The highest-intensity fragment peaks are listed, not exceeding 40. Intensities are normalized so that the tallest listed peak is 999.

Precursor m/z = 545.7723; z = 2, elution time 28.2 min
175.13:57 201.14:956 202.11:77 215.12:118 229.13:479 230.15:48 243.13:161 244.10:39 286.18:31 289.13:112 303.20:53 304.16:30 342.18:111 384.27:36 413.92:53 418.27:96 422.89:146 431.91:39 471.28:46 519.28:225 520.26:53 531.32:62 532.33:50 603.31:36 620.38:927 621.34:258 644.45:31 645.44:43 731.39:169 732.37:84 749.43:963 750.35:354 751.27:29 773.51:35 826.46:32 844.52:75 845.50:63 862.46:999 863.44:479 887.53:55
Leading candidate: DILETTENR
P(correct): 0.99
Elemental formula: C44H75N13O19
Calculated monoisotopic mass: 1089.5302 Da
Precursor mass error: -0.2 ppm
Share of listed intensity explained: 86%
Backbone bonds with an ion: 7 of 8
Precursor neutral mass: 1089.530 Da
Interpreted peaks:
175.13 57 y1+
201.14 956 a2+
202.11 77 ?
215.12 118 ?
229.13 479 b2+
230.15 48 ?
243.13 161 ?
244.10 39 ?
286.18 31 ?
289.13 112 y2+
303.20 53 ?
304.16 30 ?
342.18 111 b3+
384.27 36 ?
413.92 53 ?
418.27 96 y3+
422.89 146 y7-H2O++
431.91 39 y7++
471.28 46 b4+
519.28 225 y4+
520.26 53 y4+ isotope
531.32 62 ?
532.33 50 ?
603.31 36 y5-NH3+
620.38 927 y5+
621.34 258 y5+ isotope
644.45 31 ?
645.44 43 a6+
731.39 169 y6-H2O+
732.37 84 ?
749.43 963 y6+
750.35 354 y6+ isotope
751.27 29 ?
773.51 35 ?
826.46 32 ?
844.52 75 y7-H2O+
845.50 63 ?
862.46 999 y7+
863.44 479 y7+ isotope
887.53 55 ?

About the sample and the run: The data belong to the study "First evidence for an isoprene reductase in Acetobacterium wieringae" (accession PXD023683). An anaerobic enrichment culture dominated by Acetobacterium wieringae (with a minor Comamonas sp.) was grown on H2/bicarbonate with or without isoprene to find proteins involved in isoprene reduction to methylbutene. Label-free comparative metaproteomics of replicate cultures from both conditions was combined with metagenome-assembled genomes. Sample conditions: organism: enrichment culture (Acetobacterium wieringae and Comamonas sp.); material: cells; medium: H2/bicarbonate minimal medium; treatment: isoprene; time: 10 days. Proteolysis was carried out with trypsin. The spectra come from Orbitrap Fusion Lumos, and fragmentation was by HCD. Fragments were measured at unit resolution, so match them within 0.5 m/z.